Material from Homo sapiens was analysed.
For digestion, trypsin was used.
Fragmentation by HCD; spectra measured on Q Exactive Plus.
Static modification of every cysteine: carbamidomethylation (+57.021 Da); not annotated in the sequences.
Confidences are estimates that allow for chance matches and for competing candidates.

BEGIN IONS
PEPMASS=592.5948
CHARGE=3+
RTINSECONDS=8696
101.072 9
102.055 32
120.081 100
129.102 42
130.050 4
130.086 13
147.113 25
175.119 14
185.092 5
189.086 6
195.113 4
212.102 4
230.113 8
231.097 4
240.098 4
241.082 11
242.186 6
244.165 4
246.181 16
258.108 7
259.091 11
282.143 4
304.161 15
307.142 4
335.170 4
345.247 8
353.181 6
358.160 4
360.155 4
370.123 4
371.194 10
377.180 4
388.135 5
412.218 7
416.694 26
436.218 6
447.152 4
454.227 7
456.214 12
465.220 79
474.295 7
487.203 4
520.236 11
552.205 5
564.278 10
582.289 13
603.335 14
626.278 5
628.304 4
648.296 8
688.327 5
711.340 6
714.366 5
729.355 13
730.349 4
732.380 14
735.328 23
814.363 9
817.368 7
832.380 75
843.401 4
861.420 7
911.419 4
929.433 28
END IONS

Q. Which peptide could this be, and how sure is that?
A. LKFS(+79.97)DDEEEEEVVK, firm

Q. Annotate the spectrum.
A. 102.055 Imm-E | 120.081 Imm-F | 129.102 y1-H2O | 130.086 y1-NH3 | 147.113 y1 | 242.186 b2 | 246.181 y2 | 345.247 y3 | 358.160 EEV internal | 370.123 EEE-H2O internal | 388.135 EEE internal | 474.295 y4 | 487.203 EEEV internal | 603.335 y5 | 688.327 b6-H3PO4 | 714.366 y6-H2O | 732.380 y6 | 817.368 b7-H3PO4 | 861.420 y7

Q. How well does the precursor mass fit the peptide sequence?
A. From the calculated m/z, 592.5923, an error of +4.3 ppm follows.